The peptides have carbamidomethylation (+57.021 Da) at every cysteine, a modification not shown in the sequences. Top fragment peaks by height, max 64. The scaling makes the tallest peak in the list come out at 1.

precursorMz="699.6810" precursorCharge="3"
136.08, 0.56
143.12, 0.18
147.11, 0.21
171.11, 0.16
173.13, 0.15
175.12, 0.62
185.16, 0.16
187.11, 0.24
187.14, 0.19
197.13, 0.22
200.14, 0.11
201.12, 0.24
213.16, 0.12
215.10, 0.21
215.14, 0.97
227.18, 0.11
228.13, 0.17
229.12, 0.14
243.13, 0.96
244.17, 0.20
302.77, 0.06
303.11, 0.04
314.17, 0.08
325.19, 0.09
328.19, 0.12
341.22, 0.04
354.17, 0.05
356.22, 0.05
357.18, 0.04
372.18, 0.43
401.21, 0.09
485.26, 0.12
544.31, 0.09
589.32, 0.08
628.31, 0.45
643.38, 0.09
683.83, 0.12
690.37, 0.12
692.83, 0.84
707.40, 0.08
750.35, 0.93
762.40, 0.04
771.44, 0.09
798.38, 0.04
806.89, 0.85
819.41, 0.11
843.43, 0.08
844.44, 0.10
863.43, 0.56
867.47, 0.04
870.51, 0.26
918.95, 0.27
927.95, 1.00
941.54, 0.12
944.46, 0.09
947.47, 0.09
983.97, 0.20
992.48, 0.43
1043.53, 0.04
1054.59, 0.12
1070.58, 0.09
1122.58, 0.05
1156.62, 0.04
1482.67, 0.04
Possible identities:
- IEELIDEGSFQETGAFRR (secure, 99%)
Molecular formula: C91H141N25O32
Monoisotopic mass: 2096.0174 Da
Precursor error: +1.8 ppm
Explained intensity: 66%
Cleavages seen: 9 of 17
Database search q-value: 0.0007
Precursor neutral mass: 2096.021 Da
Fragment assignments:
y1: 175.12
internal ID-CO: 201.12
a2: 215.14
internal LI: 227.18
internal ID: 229.12
b2: 243.13
b3-H2O: 354.17
internal ELI: 356.22
b3: 372.18
b4: 485.26
y5-NH3: 589.32
y11^2: 628.31
y12-H2O^2: 683.83
y6-NH3: 690.37
y12^2: 692.83
y6: 707.40
y13^2: 750.35
y14-NH3^2: 798.38
y14^2: 806.89
y7-NH3: 819.41
y15^2: 863.43
y16-H2O^2: 918.95
y16^2: 927.95
y8-NH3: 947.47
y17^2: 992.48
y13-NH3: 1482.67

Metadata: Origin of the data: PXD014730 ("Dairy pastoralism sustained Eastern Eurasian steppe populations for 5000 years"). Sample conditions: organism: Homo sapiens (ancient); material: dental calculus; extract: demineralized, SP3 protein extraction. The proteins were cleaved with trypsin. The spectra were recorded on Q Exactive.